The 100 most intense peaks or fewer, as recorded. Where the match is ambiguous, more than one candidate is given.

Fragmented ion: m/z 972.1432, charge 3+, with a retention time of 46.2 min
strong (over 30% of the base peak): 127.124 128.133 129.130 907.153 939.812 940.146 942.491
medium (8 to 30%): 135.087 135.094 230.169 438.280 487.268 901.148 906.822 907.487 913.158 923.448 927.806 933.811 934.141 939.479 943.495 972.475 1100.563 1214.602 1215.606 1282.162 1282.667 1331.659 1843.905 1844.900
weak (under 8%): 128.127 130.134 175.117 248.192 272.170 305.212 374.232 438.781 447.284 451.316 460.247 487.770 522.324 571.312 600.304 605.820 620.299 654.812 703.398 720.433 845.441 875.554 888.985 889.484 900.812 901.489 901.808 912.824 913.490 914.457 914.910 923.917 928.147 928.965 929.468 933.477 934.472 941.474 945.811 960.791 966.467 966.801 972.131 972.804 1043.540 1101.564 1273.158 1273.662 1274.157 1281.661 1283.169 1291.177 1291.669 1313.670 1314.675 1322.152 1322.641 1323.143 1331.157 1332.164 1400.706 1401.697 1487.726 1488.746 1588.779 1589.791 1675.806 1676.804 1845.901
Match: (tmtpro)-S(ph)K(tmtpro)S(ph)PASTSSVNGTPGSQLSTPR
Confidence in the match: 0.99
Other candidates: none in contention
Chemical formula: C103[13C]14H200N30[15N]4O47P2
Calculated mass: 2913.4131 Da
Precursor error: -1.8 ppm
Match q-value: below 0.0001
Observed mass: 2913.408 Da
Fragment matches: {"175.117": "y1", "272.170": "y2", "460.247": "y4", "845.441": "y8", "942.491": "y9", "1043.540": "y10", "1100.563": "y11", "1214.602": "y12", "1313.670": "y13", "1400.706": "y14", "1487.726": "y15", "1588.779": "y16", "1675.806": "y17", "1843.905": "y19", "620.299": "b5 2+", "487.268": "b3-H3PO4 2+", "571.312": "b5-H3PO4 2+", "654.812": "b6-H2O 2+", "939.479": "prec-H3PO4 3+", "966.467": "prec-NH3 3+", "972.131": "prec 3+", "305.212": "cleaved tag", "127.124": "reporter ion", "128.127": "reporter ion", "128.133": "reporter ion", "129.130": "reporter ion", "130.134": "reporter ion", "487.770": "b3-H3PO4 2+ iso1", "939.812": "prec-H3PO4 3+ iso1", "940.146": "prec-H3PO4 3+ iso2", "943.495": "y9 iso1", "966.801": "prec-NH3 3+ iso1", "1101.564": "y11 iso1", "1215.606": "y12 iso1", "1314.675": "y13 iso1", "1589.791": "y16 iso1", "1676.804": "y17 iso1", "1844.900": "y19 iso1", "1845.901": "y19 iso2"}

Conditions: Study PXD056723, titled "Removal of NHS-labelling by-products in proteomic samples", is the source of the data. Organisms in this study: Homo sapiens and Bos taurus. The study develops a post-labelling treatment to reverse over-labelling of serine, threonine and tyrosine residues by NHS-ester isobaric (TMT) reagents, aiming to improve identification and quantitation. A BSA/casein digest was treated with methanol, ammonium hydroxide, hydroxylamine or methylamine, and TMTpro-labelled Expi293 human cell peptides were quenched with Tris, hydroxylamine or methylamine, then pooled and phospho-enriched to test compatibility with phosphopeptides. The sample: strain: Expi293; material: cell line tryptic peptides; treatment: pooled quench conditions; extract: phosphopeptide enriched (Zr IMAC); pooled channels: Tris, hydroxylamine, methylamine quench. Digested with trypsin. Mass spectrometer Orbitrap Ascend, fragmentation HCD.